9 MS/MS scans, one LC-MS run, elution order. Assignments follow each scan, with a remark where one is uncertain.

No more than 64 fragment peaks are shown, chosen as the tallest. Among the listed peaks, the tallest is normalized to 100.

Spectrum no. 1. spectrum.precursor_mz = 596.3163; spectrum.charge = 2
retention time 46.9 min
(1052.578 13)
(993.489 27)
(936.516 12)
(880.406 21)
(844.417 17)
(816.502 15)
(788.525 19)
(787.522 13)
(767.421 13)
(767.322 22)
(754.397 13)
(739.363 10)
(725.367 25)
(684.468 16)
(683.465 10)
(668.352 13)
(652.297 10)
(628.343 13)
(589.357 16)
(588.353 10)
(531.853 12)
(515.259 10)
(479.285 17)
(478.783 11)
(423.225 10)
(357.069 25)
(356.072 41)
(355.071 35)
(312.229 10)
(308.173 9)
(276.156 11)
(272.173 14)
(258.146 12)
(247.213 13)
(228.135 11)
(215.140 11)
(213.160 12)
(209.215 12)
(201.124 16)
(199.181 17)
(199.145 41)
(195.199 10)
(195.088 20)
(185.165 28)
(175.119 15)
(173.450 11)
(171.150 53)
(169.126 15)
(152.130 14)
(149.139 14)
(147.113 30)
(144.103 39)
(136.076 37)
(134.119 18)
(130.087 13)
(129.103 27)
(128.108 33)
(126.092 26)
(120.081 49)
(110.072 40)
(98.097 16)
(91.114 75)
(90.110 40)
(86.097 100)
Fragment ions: {"y(1) +K": 147.113, "y(2) +E": 276.156, "y(5) +FDN": 652.297, "y(6) +D": 767.322, "y(7) +L": 880.406, "y(8) +I": 993.489, "b(2) +VV": 199.145, "b(3) +I": 312.229, "y(1)-18": 129.103, "y(1)-17": 130.087, "y(2)-18": 258.146, "a(2)": 171.150, "Imm-L/I": 86.097, "Imm-F": 120.081}
Hits:
- VVILDFDNEK, 99%
Molecular formula: C54H86N12O18

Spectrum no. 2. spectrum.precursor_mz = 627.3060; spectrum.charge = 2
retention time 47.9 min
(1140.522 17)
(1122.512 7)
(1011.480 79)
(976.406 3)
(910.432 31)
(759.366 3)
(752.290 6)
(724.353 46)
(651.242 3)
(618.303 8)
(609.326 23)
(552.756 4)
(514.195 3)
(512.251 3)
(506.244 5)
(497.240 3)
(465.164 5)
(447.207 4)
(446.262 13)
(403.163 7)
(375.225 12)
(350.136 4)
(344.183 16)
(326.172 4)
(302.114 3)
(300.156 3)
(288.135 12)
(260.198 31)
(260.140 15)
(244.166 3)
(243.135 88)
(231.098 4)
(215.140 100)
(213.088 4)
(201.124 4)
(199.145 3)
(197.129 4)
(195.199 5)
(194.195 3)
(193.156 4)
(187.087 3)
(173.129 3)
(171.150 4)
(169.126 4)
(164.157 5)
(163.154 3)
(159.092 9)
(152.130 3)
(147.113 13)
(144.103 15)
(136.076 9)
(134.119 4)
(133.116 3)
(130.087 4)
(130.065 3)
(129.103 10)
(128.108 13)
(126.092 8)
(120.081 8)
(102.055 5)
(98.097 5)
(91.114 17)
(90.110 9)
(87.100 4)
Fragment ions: {"y(1) +K": 147.113, "y(2) +L": 260.198, "y(3) +D": 375.225, "y(4) +A": 446.262, "y(5) +Y": 609.326, "y(6) +D": 724.353, "y(7) +W": 910.432, "y(8) +T": 1011.480, "y(8)^2+": 506.244, "y(9) +E": 1140.522, "b(2) +IE": 243.135, "b(3) +T": 344.183, "y(1)-18": 129.103, "y(1)-17": 130.087, "y(7)-17^2+": 447.207, "y(8)-18^2+": 497.240, "y(9)-18": 1122.512, "b(3)-18": 326.172, "b(4)-18": 512.251, "b(8)-18": 976.406, "a(2)": 215.140, "precursor-18^2+": 618.303, "internal ET-18": 213.088, "internal ET": 231.098, "internal TW-28": 260.140, "internal TW": 288.135, "internal ADL": 300.156, "internal WD": 302.114, "internal DYA": 350.136, "internal TWD": 403.163, "internal DYAD": 465.164, "Imm-E": 102.055, "Imm-Y": 136.076, "Imm-W": 159.092}
Hits:
- IETWDYADLK, 99%
Molecular formula: C58H84N12O19

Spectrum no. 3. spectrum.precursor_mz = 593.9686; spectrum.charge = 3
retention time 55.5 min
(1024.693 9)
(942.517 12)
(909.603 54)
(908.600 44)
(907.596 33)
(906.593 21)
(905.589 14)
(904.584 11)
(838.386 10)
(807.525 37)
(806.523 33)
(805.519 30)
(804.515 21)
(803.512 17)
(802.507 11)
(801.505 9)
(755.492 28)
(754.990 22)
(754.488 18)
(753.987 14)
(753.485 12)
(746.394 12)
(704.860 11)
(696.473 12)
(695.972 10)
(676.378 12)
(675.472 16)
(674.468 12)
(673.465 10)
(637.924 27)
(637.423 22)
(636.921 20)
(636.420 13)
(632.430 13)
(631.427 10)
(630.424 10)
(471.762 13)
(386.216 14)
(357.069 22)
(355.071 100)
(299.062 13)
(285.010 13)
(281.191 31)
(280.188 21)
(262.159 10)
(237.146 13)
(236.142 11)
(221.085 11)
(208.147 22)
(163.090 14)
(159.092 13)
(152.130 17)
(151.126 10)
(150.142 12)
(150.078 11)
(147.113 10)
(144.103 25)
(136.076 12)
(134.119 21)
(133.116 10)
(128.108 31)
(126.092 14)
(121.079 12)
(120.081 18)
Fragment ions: {"y(1) +K": 147.113, "y(6)": 746.394, "y(8) +PV": 942.517, "y(8)^2+": 471.762, "b(8)": 838.386, "Imm-W": 159.092}
Hits:
- AGWDTHGLPVELEVEK, 40%
- AGWDTHGLPVEIEVEK, 15%
Leucine and isoleucine cannot be told apart here.

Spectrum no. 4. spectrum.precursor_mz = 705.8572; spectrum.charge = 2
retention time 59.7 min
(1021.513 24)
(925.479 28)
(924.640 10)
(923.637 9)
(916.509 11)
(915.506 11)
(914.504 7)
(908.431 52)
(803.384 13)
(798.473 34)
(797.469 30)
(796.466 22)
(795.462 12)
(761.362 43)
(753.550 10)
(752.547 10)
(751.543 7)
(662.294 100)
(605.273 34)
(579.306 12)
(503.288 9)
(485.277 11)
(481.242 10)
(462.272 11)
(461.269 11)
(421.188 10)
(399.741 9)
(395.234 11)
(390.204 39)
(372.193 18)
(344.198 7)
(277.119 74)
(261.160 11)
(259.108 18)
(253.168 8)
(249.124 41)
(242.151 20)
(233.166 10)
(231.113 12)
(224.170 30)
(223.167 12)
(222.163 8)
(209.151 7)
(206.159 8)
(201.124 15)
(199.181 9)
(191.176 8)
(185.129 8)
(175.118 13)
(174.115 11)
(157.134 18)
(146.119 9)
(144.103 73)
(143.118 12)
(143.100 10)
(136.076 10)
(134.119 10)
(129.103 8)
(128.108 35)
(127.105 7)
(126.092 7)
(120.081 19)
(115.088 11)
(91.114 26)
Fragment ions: {"y(4)": 421.188, "y(6) +PS": 605.273, "y(7) +G": 662.294, "y(8) +V": 761.362, "y(9) +F": 908.431, "y(10) +I": 1021.513, "b(2) +EF": 277.119, "b(3) +I": 390.204, "b(4) +I": 503.288, "y(1)-18": 129.103, "b(2)-18": 259.108, "b(3)-18": 372.193, "b(4)-18": 485.277, "a(2)": 249.124, "internal FI-28": 233.166, "internal FI": 261.160, "Imm-F": 120.081}
Hits:
- EFIIFVGPSGC[+57.0215]GK, 99%
Molecular formula: C65H99N15O18S

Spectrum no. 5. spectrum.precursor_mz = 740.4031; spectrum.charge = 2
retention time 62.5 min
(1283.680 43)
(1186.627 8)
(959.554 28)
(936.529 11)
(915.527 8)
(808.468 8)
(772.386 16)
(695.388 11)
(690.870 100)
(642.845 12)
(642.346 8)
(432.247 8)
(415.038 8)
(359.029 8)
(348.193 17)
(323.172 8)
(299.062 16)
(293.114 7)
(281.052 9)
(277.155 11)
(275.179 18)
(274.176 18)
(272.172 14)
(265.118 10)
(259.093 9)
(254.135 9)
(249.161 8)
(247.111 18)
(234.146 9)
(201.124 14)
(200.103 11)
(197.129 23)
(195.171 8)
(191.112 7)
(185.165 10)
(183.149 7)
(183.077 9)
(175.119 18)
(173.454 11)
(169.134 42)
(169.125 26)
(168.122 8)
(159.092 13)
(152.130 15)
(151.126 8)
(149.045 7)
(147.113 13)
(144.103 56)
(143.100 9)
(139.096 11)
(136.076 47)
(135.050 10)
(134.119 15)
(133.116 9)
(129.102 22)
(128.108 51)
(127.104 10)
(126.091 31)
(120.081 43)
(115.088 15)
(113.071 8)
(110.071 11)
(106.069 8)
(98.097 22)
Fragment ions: {"y(1) +R": 175.119, "y(2) +P": 272.172, "y(5) +YFI": 695.388, "y(6) +L": 808.468, "y(7) +Q": 936.529, "y(9) +SY": 1186.627, "y(10) +P": 1283.680, "y(10)^2+": 642.346, "y(11)^2+ +P": 690.870, "b(2) +VP": 197.129, "a(2)": 169.134, "Imm-F": 120.081, "Imm-Y": 136.076, "y(10)^2+ isotope": 642.845}
Hits:
- VPPSYQLYFIPR, 99%
Molecular formula: C73H106N16O17

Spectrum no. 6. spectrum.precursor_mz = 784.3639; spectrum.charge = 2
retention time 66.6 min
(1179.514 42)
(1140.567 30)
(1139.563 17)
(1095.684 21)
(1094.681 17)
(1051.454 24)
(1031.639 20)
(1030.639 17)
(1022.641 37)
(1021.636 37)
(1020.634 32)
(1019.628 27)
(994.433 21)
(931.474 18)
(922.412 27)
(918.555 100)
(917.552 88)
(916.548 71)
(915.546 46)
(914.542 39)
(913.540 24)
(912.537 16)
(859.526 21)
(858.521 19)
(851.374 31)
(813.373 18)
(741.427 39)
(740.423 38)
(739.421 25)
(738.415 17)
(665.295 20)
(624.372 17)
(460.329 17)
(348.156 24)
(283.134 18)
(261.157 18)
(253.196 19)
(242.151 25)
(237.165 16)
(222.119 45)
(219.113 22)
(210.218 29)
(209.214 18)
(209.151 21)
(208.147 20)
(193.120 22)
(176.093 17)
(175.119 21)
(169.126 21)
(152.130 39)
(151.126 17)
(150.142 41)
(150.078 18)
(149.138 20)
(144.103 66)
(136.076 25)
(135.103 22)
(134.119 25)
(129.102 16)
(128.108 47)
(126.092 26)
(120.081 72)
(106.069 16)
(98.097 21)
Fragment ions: {"y(1) +R": 175.119, "y(5)": 665.295, "y(6) +W": 851.374, "y(7) +A": 922.412, "y(8) +E": 1051.454, "y(10) +GA": 1179.514, "b(3) +AGI": 242.151, "Imm-F": 120.081}
Hits:
- AGIFGAEAWTEEMR, 90%
Molecular formula: C69H102N18O22S

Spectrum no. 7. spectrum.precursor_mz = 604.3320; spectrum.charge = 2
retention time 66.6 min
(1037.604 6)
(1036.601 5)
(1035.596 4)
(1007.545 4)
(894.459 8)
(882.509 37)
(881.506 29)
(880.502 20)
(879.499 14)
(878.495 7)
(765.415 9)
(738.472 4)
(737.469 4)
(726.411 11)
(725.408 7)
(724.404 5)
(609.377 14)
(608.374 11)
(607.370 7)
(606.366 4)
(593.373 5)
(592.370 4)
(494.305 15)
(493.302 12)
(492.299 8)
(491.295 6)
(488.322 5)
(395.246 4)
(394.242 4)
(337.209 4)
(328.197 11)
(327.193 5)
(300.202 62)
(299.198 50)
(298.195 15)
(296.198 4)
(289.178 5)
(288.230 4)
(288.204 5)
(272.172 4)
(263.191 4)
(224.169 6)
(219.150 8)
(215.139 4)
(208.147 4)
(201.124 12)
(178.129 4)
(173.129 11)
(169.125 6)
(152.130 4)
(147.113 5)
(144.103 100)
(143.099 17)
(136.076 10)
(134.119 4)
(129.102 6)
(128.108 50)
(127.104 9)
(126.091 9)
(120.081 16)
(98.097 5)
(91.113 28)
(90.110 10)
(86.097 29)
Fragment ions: {"y(1) +K": 147.113, "y(7)": 765.415, "y(8) +E": 894.459, "y(9) +L": 1007.545, "b(2) +LS": 201.124, "y(1)-18": 129.102, "b(3)-18": 296.198, "a(2)": 173.129, "Imm-L/I": 86.097, "Imm-Y": 136.076}
Hits:
- LSLEDVVAYAK, 90%
Molecular formula: C55H90N12O18

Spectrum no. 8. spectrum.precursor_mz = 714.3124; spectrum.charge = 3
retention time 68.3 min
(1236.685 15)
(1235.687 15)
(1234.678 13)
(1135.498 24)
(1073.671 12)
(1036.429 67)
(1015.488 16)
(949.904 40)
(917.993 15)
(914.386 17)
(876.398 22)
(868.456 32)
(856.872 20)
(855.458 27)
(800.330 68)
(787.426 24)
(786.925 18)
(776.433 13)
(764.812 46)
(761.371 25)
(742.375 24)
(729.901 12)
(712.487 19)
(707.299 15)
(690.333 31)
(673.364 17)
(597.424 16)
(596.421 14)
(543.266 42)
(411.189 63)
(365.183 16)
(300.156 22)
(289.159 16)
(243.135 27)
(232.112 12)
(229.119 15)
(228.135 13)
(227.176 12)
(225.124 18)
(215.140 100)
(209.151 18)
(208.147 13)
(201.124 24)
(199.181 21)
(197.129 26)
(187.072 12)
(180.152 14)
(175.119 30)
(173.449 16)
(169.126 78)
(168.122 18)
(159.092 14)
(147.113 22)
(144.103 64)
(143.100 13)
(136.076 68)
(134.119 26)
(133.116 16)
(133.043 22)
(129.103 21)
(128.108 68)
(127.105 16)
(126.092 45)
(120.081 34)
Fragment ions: {"y(1) +R": 175.119, "y(5)": 543.266, "y(6) +F": 690.333, "y(7) +A": 761.371, "y(8) +D": 876.398, "y(9) +C[+57.0215]": 1036.429, "y(10) +V": 1135.498, "y(12)^2+ +DY": 707.299, "y(13)^2+ +D": 764.812, "y(14)^2+ +A": 800.330, "y(15)^2+ +L": 856.872, "y(16)^2+ +D": 914.386, "y(17)^2+ +A": 949.904, "b(2) +EL": 243.135, "b(2)-18": 225.124, "b(4)-18": 411.189, "a(2)": 215.140, "internal AD": 187.072, "internal DL-28": 201.124, "internal DL": 229.119, "internal LAD": 300.156, "Imm-F": 120.081, "Imm-C(cam)": 133.043, "Imm-Y": 136.076}
Hits:
- ELADLADDYVC[+57.0215]DAFGSSHR, 99%
Molecular formula: C90H133N25O34S

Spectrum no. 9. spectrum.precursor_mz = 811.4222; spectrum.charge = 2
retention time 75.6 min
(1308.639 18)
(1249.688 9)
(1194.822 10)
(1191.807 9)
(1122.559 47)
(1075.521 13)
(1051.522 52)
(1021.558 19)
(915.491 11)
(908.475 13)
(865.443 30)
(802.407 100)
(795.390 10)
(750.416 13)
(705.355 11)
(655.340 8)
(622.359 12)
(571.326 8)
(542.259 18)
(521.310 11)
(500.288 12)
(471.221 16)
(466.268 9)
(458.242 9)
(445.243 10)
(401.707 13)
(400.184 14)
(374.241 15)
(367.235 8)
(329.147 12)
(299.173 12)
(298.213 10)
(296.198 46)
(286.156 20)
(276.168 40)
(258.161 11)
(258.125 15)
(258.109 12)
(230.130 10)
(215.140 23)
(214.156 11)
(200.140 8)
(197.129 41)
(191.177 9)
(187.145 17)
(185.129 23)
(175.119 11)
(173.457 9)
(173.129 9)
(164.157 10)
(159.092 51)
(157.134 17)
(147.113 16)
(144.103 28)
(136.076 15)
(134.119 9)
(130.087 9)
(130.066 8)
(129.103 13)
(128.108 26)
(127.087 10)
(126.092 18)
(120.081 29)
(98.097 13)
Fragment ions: {"y(1) +K": 147.113, "y(3) +NI": 374.241, "y(4) +F": 521.310, "y(5) +T": 622.359, "y(6) +Q": 750.416, "y(7) +D": 865.443, "y(8) +W": 1051.522, "y(9) +A": 1122.559, "y(10) +W": 1308.639, "b(2) +LT": 215.140, "b(4) +VW": 500.288, "b(5) +A": 571.326, "y(1)-18": 129.103, "y(1)-17": 130.087, "b(2)-18": 197.129, "b(3)-18": 296.198, "a(2)": 187.145, "internal WA-28": 230.130, "internal WA": 258.125, "internal VW-28": 258.161, "internal VW": 286.156, "internal TVWA": 458.242, "Imm-F": 120.081, "Imm-W": 159.092}
Hits:
- LTVWAWDQTFNIK, 99%
Molecular formula: C78H112N18O20

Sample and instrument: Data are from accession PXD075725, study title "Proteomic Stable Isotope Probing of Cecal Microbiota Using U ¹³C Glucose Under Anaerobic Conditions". Sample details: organism: mouse cecal microbiota; treatment: 100% U-13C glucose labelling; medium: deoxygenated M9 medium with 0.3 g/L sodium thioglycolate; setting: anaerobic incubation. Protease used: trypsin. The instrument was Orbitrap Fusion Lumos, and the fragmentation method was HCD.